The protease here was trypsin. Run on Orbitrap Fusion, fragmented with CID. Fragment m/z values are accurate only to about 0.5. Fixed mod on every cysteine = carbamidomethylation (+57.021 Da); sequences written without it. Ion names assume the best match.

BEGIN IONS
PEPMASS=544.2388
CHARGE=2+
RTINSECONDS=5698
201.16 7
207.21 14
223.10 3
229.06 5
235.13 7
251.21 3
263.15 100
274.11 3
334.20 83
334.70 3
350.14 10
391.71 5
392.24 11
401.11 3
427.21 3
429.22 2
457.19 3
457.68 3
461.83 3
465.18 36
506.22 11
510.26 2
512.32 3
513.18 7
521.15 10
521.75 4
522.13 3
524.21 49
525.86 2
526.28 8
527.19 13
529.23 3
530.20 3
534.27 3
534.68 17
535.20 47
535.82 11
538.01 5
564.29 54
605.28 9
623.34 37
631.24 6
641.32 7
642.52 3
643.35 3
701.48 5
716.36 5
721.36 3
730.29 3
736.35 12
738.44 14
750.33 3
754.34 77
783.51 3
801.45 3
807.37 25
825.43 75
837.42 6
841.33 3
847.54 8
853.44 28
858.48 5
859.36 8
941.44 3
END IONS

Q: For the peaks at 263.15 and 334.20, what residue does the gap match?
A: The observed gap, 71.05, agrees with the residue mass of alanine (A), 71.04.

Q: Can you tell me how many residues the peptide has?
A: It contains 10 residues.

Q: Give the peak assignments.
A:
m/z 263.15: y(2)
m/z 334.20: y(3)
m/z 465.18: y(4)
m/z 564.29: y(5)
m/z 750.33: y(7)
m/z 837.42: y(8)
m/z 251.21: b(2)
m/z 524.21: b(5)
m/z 623.34: b(6)
m/z 754.34: b(7)
m/z 825.43: b(8)
m/z 506.22: b(5)-H2O
m/z 605.28: b(6)-H2O
m/z 736.35: b(7)-H2O
m/z 807.37: b(8)-H2O
m/z 223.10: a(2)
m/z 535.20: parent-H2O^2

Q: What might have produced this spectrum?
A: SYSGEVMAPF (prob. 99%)

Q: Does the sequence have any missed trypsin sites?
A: No missed sites.